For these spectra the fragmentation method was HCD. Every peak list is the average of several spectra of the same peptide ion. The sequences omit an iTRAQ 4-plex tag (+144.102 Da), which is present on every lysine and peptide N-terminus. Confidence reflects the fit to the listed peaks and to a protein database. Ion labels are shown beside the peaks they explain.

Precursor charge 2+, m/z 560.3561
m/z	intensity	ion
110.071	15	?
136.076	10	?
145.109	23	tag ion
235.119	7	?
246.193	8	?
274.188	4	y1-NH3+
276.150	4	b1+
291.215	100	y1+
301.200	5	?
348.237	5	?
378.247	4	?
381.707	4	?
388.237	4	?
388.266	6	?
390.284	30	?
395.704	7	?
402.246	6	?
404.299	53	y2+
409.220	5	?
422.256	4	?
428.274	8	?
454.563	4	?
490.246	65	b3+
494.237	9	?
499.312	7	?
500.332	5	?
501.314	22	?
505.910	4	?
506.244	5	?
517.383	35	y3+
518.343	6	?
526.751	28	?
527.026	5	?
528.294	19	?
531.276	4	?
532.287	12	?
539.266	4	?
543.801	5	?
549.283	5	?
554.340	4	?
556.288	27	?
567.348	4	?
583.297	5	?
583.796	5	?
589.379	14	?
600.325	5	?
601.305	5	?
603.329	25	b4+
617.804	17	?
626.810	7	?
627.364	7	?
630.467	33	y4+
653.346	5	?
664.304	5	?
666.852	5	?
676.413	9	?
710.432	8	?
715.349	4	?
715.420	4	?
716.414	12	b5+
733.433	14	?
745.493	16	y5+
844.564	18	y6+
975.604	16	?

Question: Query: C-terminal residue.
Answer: K (lysine).

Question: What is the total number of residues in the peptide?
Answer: Residues: 7.

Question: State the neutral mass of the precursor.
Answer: First m/z − 1.00728, then × 2: 1118.698 Da.

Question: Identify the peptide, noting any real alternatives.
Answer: MVDIIIK
Match confidence: firm
Lower-ranked matches: -

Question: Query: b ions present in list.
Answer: b1, b3, b4 and b5.

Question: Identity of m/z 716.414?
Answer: The ion b5+ accounts for m/z 716.414: the first 5 residues (MVDII), charge 1+.

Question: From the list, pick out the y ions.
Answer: y1, y2, y3, y4, y5 and y6.